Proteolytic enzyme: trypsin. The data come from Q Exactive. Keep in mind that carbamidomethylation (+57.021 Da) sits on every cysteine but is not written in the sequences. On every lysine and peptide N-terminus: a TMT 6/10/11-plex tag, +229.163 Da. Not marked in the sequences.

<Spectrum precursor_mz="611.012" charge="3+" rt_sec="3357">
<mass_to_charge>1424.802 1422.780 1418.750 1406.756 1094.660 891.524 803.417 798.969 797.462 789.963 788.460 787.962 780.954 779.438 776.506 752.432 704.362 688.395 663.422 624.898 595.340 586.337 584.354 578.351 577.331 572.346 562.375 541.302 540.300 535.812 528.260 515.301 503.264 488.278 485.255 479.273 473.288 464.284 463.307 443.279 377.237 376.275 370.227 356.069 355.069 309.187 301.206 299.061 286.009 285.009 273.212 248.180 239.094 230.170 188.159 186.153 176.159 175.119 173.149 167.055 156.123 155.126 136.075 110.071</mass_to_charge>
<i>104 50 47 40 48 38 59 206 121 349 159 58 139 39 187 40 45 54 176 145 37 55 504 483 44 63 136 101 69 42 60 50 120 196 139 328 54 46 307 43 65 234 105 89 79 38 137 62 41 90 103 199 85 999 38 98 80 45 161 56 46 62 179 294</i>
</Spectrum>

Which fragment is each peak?
376.275	y1
463.307	y2
562.375	y3
663.422	y4
776.506	y5
891.524	y6
624.898	y7^2+
301.206	b1
528.260	b5^2+
370.227	b2-98
485.255	b3-98
479.273	b5-98^2+
535.812	b6-98^2+
586.337	b7-98^2+
273.212	a1
578.351	precursor-98^3+
230.170	whole tag

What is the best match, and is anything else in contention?
1. AS[+79.9663]DKDITVSK	0.99

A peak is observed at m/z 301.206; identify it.
m/z 301.206 is due to b1, that is, the first residue (A), charge 1+.